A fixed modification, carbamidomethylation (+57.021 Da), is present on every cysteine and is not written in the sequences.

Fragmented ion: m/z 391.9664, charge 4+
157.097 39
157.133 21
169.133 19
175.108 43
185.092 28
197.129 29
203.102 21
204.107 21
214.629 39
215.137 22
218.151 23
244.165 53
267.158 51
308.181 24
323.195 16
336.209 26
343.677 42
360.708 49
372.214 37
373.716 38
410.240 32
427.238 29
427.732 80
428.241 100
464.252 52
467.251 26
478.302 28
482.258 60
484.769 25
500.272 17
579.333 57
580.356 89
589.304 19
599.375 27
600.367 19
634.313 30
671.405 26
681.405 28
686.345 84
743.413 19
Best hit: ELKEPPQGAHFLAK
Match probability: 90%
PTMs: none
Molecular formula: C72H113N19O20
Theoretical neutral mass: 1563.8409 Da
Mass error: -2.8 ppm
Backbone bonds with an ion: 6 of 13
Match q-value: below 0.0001
Source protein: Dihydrofolate reductase (DHFR, Q2MH30)
Residues: 79-92
Taxon: Cricetulus griseus
Precursor neutral mass: 1563.836 Da
Stretches of unproven order: E1-E4, P6-Q7, G8-A9, F11-L12, A13-K14
Marked peaks: 215.14 [a2], 218.15 [y2], 308.18 [y5^2], 372.21 [y7^2], 427.73 [y8-NH3^2], 478.30 [y4], 482.26 [b4-H2O], 484.77 [y9^2], 500.27 [b4], 589.30 [y11-NH3^2], 743.41 [y7]

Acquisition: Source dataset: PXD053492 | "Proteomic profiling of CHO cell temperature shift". The sample is from Cricetulus griseus. Experimental condition: strain: CHO-K1 (monoclonal antibody producing); material: cells; medium: SFM-II; treatment: 37 °C (no shift). Peptides were generated by digestion with trypsin. Acquired on Orbitrap Eclipse with HCD.